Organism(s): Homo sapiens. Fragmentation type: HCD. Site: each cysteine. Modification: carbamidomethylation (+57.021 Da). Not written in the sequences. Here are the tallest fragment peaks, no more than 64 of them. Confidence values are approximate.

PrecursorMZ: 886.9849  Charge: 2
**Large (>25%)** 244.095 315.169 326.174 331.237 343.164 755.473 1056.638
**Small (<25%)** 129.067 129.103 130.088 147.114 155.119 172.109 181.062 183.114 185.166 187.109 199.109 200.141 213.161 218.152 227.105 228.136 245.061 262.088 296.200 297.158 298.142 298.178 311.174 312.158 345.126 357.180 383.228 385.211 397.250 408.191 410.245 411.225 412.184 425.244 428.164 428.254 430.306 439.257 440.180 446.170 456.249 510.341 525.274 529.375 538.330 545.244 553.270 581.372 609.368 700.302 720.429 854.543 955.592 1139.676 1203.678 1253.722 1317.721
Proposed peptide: GADVINM(+15.99)TTVPEVVLAK
Confidence: high
Mods: oxidation on M7; Monoisotopic mass: 1771.9390 Da; Precursor mass error: +9.2 ppm; Explained intensity: 79%; Bond coverage: 14 of 16; From protein: S-methyl-5'-thioadenosine phosphorylase (MTAP, Q13126); Location: 190-206; Neutral mass: 1771.955 Da
Ion assignments: y(1) at 147.11, y(2) at 218.15, y(3) at 331.24, y(4) at 430.31, y(5) at 529.38, y(7) at 755.47, y(8) at 854.54, y(9) at 955.59, y(10) at 1056.64, y(11) at 1203.68, y(12) at 1317.72, b(2) at 129.07, b(3) at 244.10, b(4) at 343.16, b(5) at 456.25, y(1)-18 at 129.10, y(1)-17 at 130.09, y(2)-18 at 200.14, y(11)-64 at 1139.68, y(12)-64 at 1253.72, b(6)-17 at 553.27, b(7)-17 at 700.30, a(4) at 315.17, a(5) at 428.25, int(VI-28) at 185.17, int(PE-28) at 199.11, int(VI) at 213.16, int(PE) at 227.11, int(IN) at 228.14, int(NM(+15.99)) at 262.09, int(TVP) at 298.18, int(VPE) at 326.17, int(VPEV) at 425.24, int(PEVVL) at 538.33, int(PEVVLA) at 609.37